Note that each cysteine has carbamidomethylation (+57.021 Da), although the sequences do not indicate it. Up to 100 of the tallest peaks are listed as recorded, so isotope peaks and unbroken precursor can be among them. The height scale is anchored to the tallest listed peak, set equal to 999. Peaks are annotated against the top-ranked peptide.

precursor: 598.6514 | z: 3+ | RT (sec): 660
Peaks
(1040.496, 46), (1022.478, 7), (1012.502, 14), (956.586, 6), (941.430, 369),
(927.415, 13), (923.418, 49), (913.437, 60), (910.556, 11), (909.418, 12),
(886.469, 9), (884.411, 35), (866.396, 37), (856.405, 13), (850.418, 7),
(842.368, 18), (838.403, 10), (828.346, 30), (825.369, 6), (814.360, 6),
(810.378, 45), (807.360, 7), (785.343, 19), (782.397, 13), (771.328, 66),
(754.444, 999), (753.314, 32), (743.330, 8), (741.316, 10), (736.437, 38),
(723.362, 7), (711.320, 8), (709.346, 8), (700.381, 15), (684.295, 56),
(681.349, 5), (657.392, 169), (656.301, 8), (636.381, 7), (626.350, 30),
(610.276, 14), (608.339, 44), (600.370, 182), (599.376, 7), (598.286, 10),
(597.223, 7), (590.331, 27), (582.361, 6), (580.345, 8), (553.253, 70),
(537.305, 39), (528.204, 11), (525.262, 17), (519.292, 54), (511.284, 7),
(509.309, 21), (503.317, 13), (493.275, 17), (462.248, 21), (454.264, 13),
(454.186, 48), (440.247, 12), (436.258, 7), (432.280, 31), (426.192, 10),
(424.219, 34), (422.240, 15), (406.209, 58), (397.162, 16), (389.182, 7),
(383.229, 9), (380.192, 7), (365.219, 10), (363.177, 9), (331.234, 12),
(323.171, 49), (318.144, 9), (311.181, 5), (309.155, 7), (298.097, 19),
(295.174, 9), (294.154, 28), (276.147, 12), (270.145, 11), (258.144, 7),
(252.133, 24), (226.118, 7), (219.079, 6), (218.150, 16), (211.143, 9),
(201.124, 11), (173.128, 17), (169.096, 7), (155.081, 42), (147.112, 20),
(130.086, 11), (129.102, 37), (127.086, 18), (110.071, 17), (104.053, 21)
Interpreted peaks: y1 +K 147.112 | y2 +A 218.150 | y3 +L 331.234 | y4 +T 432.280 | y5 +A 503.317 | y6 +P 600.370 | y7 +G 657.392 | y8 +P 754.444 | b3 +GVH 294.154 | b4 +C 454.186 | b5 +V 553.253 | b6 +M 684.295 | b7 +S 771.328 | b8 +L 884.411 | b9 +G 941.430 | b10 +V 1040.496 | y1-NH3 130.086 | y2-NH3 201.124 | y6-H2O 582.361 | y8-H2O 736.437 | b3-H2O 276.147 | b7-H2O 753.314 | b8-H2O 866.396 | b9-H2O 923.418 | a2 129.102 | a4 426.192 | a5 525.262 | a6 656.301 | a7 743.330 | a9 913.437 | a10 1012.502 | int. PG-CO 127.086 | int. PG 155.081 | int. PA 169.096 | int. MS 219.079 | int. GPA 226.118 | int. PGP 252.133 | int. SLG 258.144 | int. PAT 270.145 | int. HC 298.097 | int. PGPA 323.171 | int. PATL 383.229 | int. MSLG 389.182 | int. VHC 397.162 | int. PGPAT 424.219 | int. PATLA 454.264 | int. HCVM 528.204 | int. PGPATL 537.305 | immonium M 104.053 | immonium H 110.071
Rank 1: GVHCVMSLGVPGPATLAK (prob. 99%)
Modified residues: only the fixed ones
Theoretical neutral mass: 1792.9328 Da
Explained intensity: 79%
Cleavages seen: 15 of 17
Precursor neutral mass: 1792.932 Da

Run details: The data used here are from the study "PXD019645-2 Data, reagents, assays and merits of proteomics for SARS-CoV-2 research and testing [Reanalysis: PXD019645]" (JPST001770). Proteolysis: trypsin. Instrument = Orbitrap Fusion Lumos.